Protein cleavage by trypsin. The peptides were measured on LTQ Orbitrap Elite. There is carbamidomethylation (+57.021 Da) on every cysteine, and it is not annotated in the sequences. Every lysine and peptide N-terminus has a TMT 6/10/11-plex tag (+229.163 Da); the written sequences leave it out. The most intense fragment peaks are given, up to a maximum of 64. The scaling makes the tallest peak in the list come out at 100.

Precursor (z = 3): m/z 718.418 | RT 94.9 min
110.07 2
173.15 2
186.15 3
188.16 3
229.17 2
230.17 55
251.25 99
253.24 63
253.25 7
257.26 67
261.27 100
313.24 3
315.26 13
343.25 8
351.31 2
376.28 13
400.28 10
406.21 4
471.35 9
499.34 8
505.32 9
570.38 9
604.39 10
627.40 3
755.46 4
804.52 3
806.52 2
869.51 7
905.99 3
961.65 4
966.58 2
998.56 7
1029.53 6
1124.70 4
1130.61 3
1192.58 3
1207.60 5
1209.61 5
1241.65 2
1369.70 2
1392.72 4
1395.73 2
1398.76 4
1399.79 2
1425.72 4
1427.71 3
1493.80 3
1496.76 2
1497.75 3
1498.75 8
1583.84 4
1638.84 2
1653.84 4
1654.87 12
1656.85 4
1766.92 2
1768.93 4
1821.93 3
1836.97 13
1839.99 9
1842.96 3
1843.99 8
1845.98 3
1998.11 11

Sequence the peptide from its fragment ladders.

Charge 3+ and m/z 718.418 put the neutral mass of the precursor at 2152.232 Da.

y ladder from the C-terminus, baseline water + proton = 19.018:
y1 376.28: +357.26 = K(+229.16)
y2 505.32: +129.04 = E
y3 604.39: +99.07 = V
y4 961.65: +357.26 = K(+229.16)
y5 1124.70: +163.05 = Y
y7 1398.76: +274.06 = possibly C(+57.02) + N
y9 1583.84: +185.08 = possibly A + N, or G + Q
y10 1654.87: +71.03 = A
MH+ exceeds the last y ion by 498.37, corresponding to a gap that this step does not resolve

b series, reading in from the N-terminus, initial value a proton (1.007):
b1 343.25: +342.24 = L/I with the terminal +229.16
b2 400.28: +57.03 = G
b3 499.34: +99.06 = V
b4 570.38: +71.04 = A
b5 627.40: +57.02 = G
b6 755.46: +128.06 = Q
b7 869.51: +114.05 = N
b8 1029.53: +160.02 = C(+57.02)
b9 1192.58: +163.05 = Y

The sequence assigned to this spectrum is IGVAGQNCYKVEK, and its computed mass is 2152.228 Da. The masses do not tell L from I, so that choice is not read from the ladders.

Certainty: 0.99
Peaks accounted for:
230.17: whole tag
315.26: a1
343.25: b1
376.28: y1
400.28: b2
471.35: a3
499.34: b3
505.32: y2
570.38: b4
604.39: y3
627.40: b5
755.46: b6
869.51: b7
905.99: y12^2
961.65: y4
1029.53: b8
1124.70: y5
1192.58: b9
1398.76: y7
1583.84: y9
1654.87: y10